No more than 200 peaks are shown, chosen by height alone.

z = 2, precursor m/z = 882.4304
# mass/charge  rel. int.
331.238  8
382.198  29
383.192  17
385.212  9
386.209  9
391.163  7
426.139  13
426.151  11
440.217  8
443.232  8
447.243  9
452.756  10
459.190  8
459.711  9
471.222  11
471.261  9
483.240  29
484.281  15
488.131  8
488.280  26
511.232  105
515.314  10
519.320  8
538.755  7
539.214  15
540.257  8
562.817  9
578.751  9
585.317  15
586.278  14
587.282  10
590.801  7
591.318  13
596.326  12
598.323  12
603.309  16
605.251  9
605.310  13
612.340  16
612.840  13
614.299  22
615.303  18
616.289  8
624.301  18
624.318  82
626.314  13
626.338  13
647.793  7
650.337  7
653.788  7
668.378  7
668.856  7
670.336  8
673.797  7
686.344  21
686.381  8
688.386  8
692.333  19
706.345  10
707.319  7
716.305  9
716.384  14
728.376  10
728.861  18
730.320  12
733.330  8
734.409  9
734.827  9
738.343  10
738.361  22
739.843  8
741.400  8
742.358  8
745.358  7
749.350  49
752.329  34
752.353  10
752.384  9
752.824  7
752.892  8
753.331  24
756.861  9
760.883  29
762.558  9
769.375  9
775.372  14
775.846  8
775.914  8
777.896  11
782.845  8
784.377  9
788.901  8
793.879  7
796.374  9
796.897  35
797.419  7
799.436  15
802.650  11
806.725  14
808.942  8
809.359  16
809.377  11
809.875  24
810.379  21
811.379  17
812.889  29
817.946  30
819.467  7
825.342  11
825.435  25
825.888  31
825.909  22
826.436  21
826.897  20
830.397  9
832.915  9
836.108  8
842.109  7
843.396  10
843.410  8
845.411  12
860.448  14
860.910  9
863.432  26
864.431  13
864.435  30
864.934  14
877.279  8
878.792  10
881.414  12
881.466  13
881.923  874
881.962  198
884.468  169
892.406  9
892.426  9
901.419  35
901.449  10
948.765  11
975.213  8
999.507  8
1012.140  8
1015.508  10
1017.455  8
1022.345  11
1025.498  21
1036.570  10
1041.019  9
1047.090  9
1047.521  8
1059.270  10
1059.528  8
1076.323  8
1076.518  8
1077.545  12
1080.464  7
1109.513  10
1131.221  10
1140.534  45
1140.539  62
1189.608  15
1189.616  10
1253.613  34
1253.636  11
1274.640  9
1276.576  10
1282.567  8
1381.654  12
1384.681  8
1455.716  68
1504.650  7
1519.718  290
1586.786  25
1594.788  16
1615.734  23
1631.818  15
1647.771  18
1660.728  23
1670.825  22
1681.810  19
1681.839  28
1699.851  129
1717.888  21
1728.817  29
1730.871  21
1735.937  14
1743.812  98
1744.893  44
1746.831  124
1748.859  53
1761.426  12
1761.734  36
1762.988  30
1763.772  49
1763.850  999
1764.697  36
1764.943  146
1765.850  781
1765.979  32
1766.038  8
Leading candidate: LMHEINYIM[+15.9949]DNNIK, firm, 99%
Modified residues: oxidation on M9 | Molecular formula: C76H122N20O24S2 | Error: +4.5 ppm | Residues whose order the peaks leave open: I8-M9
Peak assignments: b3 = 382.198; y4-NH3 = 471.261; a4 = 483.240; y4 = 488.280; b4 = 511.232; y5-NH3 = 586.278; y5-NH3 13C = 587.282; a5 = 596.326; y5 = 603.309; b5 = 624.318; y6-CH4SO = 686.344; y6-NH3 = 733.330; b6 = 738.361; y13-CH4SO^2 = 793.879; y7-CH4SO = 799.436; b13^2 = 809.377; y13^2 = 825.888; y7-H2O = 845.411; y7 = 863.432; y7 13C = 864.431; b7 = 901.419; y9 = 1140.534; y10-CH4SO = 1189.616; y10 = 1253.613; b10 = 1276.576; y12-CH4SO = 1455.716; b12 = 1504.650; y12 = 1519.718; precursor = 1763.850

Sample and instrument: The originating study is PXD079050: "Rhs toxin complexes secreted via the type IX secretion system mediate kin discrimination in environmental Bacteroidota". Sample from Chryseobacterium nematophagum. Sample conditions: material: culture supernatant (secreted proteins); time: overnight culture; extract: TCA precipitation. The proteins underwent trypsin digestion. Run on timsTOF HT.